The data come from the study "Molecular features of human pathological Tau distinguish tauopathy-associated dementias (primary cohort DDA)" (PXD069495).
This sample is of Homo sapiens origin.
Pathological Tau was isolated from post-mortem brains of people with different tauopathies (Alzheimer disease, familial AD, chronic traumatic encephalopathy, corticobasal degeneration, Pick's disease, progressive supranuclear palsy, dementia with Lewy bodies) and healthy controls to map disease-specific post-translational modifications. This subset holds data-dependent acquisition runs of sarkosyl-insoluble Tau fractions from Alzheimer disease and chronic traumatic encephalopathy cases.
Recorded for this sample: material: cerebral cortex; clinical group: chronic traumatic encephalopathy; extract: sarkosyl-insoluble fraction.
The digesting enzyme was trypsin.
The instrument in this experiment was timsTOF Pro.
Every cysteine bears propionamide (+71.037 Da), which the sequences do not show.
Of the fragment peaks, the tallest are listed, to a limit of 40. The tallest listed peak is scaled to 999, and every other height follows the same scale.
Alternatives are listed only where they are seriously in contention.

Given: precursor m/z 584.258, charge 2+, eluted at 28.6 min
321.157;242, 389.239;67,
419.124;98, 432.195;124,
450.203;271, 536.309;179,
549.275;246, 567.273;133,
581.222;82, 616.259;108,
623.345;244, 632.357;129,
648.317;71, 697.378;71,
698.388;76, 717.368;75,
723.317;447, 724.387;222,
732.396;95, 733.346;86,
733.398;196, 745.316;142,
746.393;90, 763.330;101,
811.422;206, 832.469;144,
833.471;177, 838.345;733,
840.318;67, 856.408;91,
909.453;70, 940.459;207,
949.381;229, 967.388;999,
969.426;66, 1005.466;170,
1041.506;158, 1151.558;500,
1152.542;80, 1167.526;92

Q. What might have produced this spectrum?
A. SLEDCVECK (near certain)

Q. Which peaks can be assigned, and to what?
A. y2 at 321.157 | EDC internal at 419.124 | y3-18 at 432.195 | y3 at 450.203 | y4 at 549.275 | y5 at 723.317 | y6 at 838.345 | y7-18 at 949.381 | y7 at 967.388